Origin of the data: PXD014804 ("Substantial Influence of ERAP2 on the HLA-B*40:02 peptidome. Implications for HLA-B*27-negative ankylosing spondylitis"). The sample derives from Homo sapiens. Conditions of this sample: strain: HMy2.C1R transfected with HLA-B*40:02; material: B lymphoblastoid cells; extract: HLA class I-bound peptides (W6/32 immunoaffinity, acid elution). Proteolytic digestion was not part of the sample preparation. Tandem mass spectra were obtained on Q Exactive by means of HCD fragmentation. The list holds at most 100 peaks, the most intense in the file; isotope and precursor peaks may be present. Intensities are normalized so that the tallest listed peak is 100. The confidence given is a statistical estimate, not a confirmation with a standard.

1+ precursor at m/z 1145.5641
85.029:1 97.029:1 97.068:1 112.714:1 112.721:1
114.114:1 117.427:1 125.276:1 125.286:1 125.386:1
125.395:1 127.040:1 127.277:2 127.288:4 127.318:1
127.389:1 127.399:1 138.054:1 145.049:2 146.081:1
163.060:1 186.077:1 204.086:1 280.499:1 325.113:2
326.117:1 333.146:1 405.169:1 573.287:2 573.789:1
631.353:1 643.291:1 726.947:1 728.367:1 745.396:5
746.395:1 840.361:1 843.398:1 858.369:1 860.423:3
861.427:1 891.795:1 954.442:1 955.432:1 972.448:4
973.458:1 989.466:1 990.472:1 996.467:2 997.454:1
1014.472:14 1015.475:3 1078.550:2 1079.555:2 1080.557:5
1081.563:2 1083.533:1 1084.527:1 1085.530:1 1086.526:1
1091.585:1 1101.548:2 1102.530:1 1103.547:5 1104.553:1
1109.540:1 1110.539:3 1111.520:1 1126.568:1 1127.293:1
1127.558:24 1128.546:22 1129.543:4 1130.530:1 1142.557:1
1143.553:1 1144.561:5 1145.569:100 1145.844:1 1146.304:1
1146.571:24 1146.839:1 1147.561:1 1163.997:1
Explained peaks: y_5 (631.35); y_6 (745.40); y_7 (860.42); y_8 (989.47); b_7 (858.37); b_8 (1014.47); y_6-NH3 (728.37); y_7-NH3 (843.40); b_7-H2O (840.36); b_8-H2O (996.47); b_8-NH3 (997.45); precursor-H2O (1127.56); precursor-NH3 (1128.55); precursor (1145.57); y_6 M+1 (746.40); y_7 M+1 (861.43); y_8 M+1 (990.47); b_8 M+1 (1015.48); precursor-NH3 M+1 (1129.54); precursor M+1 (1146.57)
First choice: REDNQTNRL
Confidence: 99%
Alternatives: n/a
Theoretical neutral mass: 1144.5585 Da
Intensity explained: 75%
Protein's organism: Homo sapiens
Neutral mass: 1144.557 Da